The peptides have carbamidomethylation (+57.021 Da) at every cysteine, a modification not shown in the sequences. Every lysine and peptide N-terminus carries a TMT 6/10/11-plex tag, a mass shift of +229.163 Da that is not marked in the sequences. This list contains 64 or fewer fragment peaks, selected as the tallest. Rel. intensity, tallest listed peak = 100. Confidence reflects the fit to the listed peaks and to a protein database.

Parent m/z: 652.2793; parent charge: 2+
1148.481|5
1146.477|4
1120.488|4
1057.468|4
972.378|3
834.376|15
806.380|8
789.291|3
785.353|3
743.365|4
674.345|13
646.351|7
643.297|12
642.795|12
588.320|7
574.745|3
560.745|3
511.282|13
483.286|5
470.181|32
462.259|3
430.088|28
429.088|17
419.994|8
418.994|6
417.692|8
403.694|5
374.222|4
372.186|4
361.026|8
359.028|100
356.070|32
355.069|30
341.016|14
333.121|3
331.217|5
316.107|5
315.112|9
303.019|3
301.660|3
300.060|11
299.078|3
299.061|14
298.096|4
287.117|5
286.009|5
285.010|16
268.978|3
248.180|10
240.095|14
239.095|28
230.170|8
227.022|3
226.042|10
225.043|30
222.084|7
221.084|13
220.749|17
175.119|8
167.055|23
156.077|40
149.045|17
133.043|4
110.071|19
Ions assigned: y1 = 156.08; y2 = 316.11; y4 = 470.18; b2 = 374.22; b3 = 511.28; b4 = 674.35; b5 = 834.38; b5^2 = 417.69; b8 = 1148.48; b8^2 = 574.75; y2-18 = 298.10; a3 = 483.29; a4 = 646.35; a5 = 806.38; a8 = 1120.49; CPG internal = 315.11; H immonium = 110.07; C(cam) immonium = 133.04; whole tag = 230.17
Putative peptide: GSHYCPGCH
ID confidence: 99%
Runners-up: -
Formula: C51[13C]4H79N16[15N]O16S2 | Theoretical neutral mass: 1302.5437 Da | Share of listed intensity explained: 27% | Bond coverage: 6 of 8 | Observed mass: 1302.544 Da | Peptide ends: one end was not made by the enzyme

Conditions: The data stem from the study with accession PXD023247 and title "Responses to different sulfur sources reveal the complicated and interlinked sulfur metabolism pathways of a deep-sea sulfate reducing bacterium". This sample is of Oceanidesulfovibrio marinus origin. Protein digestion was performed with trypsin. These are HCD spectra acquired on Q Exactive Plus.